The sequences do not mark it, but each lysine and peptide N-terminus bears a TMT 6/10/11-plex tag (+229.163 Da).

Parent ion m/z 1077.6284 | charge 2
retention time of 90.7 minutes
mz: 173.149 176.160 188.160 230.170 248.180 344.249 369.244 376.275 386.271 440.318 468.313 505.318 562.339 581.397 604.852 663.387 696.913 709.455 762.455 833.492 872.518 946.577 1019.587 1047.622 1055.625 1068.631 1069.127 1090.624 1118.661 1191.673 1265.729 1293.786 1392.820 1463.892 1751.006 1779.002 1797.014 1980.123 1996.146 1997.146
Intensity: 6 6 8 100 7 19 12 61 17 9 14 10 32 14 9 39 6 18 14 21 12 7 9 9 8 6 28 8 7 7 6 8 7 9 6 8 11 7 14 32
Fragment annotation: y1 +K (376.275); y2 +E (505.318); y3 +G (562.339); y4 +T (663.387); y5 +V (762.455); y6 +A (833.492); y7 +I (946.577); y8 +T (1047.622); y9 +A (1118.661); y10 +F (1265.729); b1 +R (386.271); b8²⁺ (604.852); b10 +IA (1392.820); b10²⁺ (696.913); b14 (1779.002); y14-H2O (1751.006); b2-NH3 (468.313); b3-NH3 (581.397); b4-NH3 (709.455); b5-NH3 (872.518); b6-NH3 (1019.587); b7-NH3 (1090.624); b8-NH3 (1191.673); precursor-H2O²⁺ (1068.631); precursor-NH3²⁺ (1069.127); whole tag (230.170)
What it could be:
  RVIQYFATIAVTGEK (0.99)
Cleavages seen: 11 of 14 | Observed mass: 2153.242 Da

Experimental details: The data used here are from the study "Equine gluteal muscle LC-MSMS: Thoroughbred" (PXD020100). Origin (species): Equus caballus. The sample: strain: Thoroughbred; material: gluteus medius muscle; mixed groups: 5 RER-susceptible and 5 control horses in one TMT11 multiplex. Digest: trypsin. What were the spectra measured on? Q Exactive HF.